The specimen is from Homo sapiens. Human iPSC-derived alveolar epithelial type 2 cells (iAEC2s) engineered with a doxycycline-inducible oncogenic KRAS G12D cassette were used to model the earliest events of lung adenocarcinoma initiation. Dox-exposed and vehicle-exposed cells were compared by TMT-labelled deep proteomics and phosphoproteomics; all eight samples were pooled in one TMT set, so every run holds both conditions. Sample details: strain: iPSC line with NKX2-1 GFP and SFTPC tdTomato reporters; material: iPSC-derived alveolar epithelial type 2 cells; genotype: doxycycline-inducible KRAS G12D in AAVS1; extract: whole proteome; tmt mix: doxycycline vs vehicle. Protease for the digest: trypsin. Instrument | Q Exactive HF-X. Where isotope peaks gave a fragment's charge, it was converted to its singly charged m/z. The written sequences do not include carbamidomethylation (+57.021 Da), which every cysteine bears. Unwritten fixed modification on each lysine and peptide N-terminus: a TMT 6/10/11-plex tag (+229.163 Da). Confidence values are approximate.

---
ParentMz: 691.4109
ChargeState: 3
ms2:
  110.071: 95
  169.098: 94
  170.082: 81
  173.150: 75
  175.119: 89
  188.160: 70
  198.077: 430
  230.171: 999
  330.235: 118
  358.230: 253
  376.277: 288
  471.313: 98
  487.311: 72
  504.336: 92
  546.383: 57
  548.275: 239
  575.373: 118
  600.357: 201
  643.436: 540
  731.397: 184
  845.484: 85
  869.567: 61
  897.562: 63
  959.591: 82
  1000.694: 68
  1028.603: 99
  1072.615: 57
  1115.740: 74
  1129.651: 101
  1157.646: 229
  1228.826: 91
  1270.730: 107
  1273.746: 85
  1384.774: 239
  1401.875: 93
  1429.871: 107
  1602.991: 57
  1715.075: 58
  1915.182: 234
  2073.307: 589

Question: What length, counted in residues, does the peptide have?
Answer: 11 residues long.

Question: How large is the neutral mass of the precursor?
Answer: 2071.211 Da, found by subtracting 1.00728 from the m/z and multiplying the difference by 3.

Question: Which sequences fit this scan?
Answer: YKFMELNLAQK
Conf.: firm, 99%
Other candidates: none found

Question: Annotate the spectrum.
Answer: 376.277 -> y1, 504.336 -> y2, 575.373 -> y3, 897.562 -> b3, 1028.603 -> b4, 1157.646 -> b5, 1270.730 -> b6, 1384.774 -> b7, 487.311 -> y2-NH3, 869.567 -> a3, 1129.651 -> a5, 230.171 -> tag ion

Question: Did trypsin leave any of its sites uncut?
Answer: 1, C-terminal to K2.

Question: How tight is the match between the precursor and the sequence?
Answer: The m/z should be 691.4109 in theory, so the error is 0.0 ppm.

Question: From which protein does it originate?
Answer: Prefoldin subunit 3 (VBP1, P61758), residues 60 to 70.